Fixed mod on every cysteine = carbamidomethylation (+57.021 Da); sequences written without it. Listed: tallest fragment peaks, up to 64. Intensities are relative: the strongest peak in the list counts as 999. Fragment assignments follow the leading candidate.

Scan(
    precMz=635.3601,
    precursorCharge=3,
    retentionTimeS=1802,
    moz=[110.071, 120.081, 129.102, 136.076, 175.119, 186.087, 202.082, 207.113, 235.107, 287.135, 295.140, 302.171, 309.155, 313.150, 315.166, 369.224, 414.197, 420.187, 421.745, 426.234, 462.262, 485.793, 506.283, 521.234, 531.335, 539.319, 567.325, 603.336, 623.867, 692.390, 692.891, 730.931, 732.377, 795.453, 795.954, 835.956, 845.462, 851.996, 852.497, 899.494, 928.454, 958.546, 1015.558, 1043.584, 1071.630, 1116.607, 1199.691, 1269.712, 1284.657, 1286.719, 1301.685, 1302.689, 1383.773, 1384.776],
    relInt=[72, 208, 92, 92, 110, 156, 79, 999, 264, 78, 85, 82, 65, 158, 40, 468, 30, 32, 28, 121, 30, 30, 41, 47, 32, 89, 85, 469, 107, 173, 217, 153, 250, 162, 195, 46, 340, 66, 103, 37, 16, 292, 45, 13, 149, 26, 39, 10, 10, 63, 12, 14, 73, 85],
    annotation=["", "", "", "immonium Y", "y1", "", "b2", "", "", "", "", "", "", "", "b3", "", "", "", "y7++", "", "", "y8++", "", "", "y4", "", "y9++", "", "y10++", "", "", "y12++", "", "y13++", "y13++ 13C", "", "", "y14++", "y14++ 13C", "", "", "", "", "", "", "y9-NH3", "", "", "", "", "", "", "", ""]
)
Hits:
1. NSLETLLYKPVDRVTR (90%)
Error: +3.0 ppm | Share of listed intensity explained: 19% | Cleavages seen: 9 of 15

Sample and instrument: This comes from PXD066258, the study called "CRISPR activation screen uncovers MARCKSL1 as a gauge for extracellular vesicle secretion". The sample originates from Homo sapiens. Proteolysis: trypsin. These are HCD spectra.